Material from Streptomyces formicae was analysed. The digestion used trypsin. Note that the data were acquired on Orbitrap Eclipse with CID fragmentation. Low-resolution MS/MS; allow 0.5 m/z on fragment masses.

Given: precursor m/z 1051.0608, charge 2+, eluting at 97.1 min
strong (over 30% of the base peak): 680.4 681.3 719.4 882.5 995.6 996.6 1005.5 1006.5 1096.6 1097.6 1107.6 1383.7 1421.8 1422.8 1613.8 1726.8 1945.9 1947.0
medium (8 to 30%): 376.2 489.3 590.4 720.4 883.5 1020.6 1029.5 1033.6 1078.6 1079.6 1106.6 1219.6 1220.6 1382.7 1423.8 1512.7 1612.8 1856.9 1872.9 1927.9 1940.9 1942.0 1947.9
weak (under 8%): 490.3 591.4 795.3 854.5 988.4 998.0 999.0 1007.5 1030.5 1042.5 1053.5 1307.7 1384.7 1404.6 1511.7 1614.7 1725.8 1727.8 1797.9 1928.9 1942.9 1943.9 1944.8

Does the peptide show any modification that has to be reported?
Yes, report a TMTpro tag on the N-terminus.

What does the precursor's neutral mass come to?
2100.107 Da, which is the difference m/z − 1.00728 multiplied by 2.

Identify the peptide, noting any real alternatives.
[TMTpro]-ALTEYLTPLDGFTEAR
Conf.: secure, 99%

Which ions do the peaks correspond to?
| m/z | ion |
|---|---|
| 680.4 | y6 |
| 795.3 | y7 +D |
| 1005.5 | y9 +PL |
| 1106.6 | y10 +T |
| 1219.6 | y11 +L |
| 1382.7 | y12 +Y |
| 1511.7 | y13 +E |
| 1612.8 | y14 +T |
| 1725.8 | y15 +L |
| 376.2 | b1 +[TMTpro]-A |
| 489.3 | b2 +L |
| 590.4 | b3 +T |
| 719.4 | b4 +E |
| 882.5 | b5 +Y |
| 995.6 | b6 +L |
| 1096.6 | b7 +T |
| 1421.8 | b10 +PLD |
| 1726.8 | b13 +GFT |
| 988.4 | y9-NH3 |
| 1078.6 | b7-H2O |
| 854.5 | a5 |
| 490.3 | b2 isotope |
| 591.4 | b3 isotope |
| 681.3 | y6 isotope |
| 720.4 | b4 isotope |
| 883.5 | b5 isotope |
| 1079.6 | b7-H2O isotope |
| 1727.8 | b13 isotope |

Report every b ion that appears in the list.
b1, b2, b3, b4, b5, b6, b7, b10 and b13.

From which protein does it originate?
Zinc metalloproteinase / aureolysin (KY5_6977c, A0A291QKM1), residues 571 to 586.